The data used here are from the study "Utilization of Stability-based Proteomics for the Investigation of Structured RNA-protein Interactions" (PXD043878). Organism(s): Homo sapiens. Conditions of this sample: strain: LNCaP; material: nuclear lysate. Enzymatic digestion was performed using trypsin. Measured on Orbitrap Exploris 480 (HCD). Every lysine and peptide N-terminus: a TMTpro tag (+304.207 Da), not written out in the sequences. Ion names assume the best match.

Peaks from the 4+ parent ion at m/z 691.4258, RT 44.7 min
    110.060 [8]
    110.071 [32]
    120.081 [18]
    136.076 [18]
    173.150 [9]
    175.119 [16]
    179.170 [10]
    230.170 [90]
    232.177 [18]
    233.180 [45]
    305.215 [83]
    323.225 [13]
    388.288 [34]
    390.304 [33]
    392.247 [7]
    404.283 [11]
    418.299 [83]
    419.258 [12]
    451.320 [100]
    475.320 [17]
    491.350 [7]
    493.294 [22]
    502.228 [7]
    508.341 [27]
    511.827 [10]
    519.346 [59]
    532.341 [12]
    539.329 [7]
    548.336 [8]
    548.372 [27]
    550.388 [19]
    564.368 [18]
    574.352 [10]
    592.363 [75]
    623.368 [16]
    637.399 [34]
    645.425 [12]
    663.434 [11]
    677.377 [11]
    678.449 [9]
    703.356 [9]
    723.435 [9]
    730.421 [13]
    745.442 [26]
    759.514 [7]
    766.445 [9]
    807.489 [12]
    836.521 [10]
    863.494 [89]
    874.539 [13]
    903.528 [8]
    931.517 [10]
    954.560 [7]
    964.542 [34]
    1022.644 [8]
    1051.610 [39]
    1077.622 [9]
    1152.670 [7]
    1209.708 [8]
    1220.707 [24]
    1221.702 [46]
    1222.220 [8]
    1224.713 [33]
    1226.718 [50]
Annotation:
| m/z | ion |
|---|---|
| 120.081 | imm. F |
| 305.215 | whole tag |
| 390.304 | a1 |
| 418.299 | b1 |
| 451.320 | y1 |
| 475.320 | b2 |
| 502.228 | int PFEQ |
| 511.827 | b4 2+ |
| 550.388 | y2 |
| 678.449 | y3 |
| 807.489 | y4 |
| 954.560 | y5 |
| 1022.644 | b4 |
| 1051.610 | y6 |
Interpretation: LGKDSGLKPFEQVK
Posterior probability: 99%
Other contenders: nothing close
PTMs: only the fixed ones
Calculated mass: 2761.6848 Da
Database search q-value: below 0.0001
Taxon: Homo sapiens
Precursor neutral mass: 2761.674 Da
Stretches of unproven order: K3-D4, S5-K8